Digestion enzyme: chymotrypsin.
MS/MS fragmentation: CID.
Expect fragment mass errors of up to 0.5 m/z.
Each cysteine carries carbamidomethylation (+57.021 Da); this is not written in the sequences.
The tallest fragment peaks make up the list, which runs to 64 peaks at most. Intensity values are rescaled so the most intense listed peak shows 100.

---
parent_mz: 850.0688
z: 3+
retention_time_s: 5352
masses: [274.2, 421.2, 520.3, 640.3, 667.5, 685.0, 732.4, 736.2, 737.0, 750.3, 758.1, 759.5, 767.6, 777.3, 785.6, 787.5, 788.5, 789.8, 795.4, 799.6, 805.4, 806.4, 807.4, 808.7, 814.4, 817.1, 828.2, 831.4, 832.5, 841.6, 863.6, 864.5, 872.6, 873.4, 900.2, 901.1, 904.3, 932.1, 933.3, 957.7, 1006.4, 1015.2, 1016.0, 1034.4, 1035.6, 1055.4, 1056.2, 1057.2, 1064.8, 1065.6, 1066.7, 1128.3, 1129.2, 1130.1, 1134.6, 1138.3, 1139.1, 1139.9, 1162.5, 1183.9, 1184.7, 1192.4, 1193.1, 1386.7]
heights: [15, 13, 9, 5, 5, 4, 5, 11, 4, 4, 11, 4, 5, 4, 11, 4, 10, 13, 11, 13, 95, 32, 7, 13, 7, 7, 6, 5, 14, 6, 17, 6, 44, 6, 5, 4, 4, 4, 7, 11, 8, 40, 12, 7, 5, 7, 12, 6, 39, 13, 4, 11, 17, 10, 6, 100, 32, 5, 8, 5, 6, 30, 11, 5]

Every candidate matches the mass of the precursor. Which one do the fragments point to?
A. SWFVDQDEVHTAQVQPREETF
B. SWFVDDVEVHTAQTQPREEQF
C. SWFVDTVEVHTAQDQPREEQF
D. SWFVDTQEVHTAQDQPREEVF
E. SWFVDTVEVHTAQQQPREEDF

Answer: B
How many b and y ions match? 8 for A, 22 for B, 14 for C, 11 for D and 10 for E.

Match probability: 0.90
Interpreted peaks:
  274.2 b2
  421.2 b3
  520.3 b4
  685.0 b12-H2O^2+
  732.4 b6-H2O
  736.2 y12^2+
  750.3 b6
  758.1 b13^2+
  787.5 y6-H2O
  788.5 y6-NH3
  795.4 b20^3+
  799.6 b14-H2O^2+
  805.4 y6
  806.4 y6 isotope
  808.7 b14^2+
  831.4 b7-H2O
  863.6 b15-H2O^2+
  872.6 b15^2+
  900.2 y15^2+
  933.3 y7
  957.7 y16^2+
  1015.2 y17^2+
  1034.4 y8
  1035.6 y8 isotope
  1064.8 y18^2+
  1128.3 b19^2+
  1129.2 y19-H2O^2+
  1138.3 y19^2+
  1162.5 y9
  1192.4 b20^2+
  1386.7 b12